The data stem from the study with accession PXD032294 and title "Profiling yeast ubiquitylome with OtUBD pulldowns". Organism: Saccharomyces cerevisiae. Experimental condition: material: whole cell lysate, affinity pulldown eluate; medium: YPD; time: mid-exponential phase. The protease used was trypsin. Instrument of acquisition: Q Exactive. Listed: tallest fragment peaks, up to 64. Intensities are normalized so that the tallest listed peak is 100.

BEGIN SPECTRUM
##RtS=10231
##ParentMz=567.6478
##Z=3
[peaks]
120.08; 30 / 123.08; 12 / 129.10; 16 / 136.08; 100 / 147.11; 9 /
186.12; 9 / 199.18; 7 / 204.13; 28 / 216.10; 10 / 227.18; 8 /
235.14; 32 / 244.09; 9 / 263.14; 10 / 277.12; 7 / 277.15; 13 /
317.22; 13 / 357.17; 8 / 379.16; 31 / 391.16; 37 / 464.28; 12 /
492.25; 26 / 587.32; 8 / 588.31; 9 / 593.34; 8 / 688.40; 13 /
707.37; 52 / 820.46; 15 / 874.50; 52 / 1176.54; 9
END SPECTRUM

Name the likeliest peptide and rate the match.
NTYLIYLLNEFIGK (confident)

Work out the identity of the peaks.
{"Y immonium": 136.08, "y(6)+": 707.37, "int NEF": 391.16, "b(3)+": 379.16, "F immonium": 120.08, "y(2)+": 204.13, "b(4)+": 492.25, "y(1)-H2O+": 129.10, "y(7)+": 820.46, "y(3)+": 317.22, "int YL": 277.15, "y(4)+": 464.28, "b(2)+": 216.10, "int NE": 244.09, "y(2)-H2O+": 186.12, "b(5)-NH3+": 588.31, "y(1)+": 147.11, "b(5)-H2O+": 587.32, "int LNE": 357.17, "int LI": 227.18, "int LI-CO": 199.18}

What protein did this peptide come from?
ATP-dependent rRNA helicase RRP3 (RRP3, P38712), residues 309 to 322.

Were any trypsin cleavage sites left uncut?
None.

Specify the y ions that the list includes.
y1, y2, y3, y4, y6 and y7.

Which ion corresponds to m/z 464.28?
Identity of m/z 464.28: y(4)+ - the last 4 residues (FIGK), charge 1+.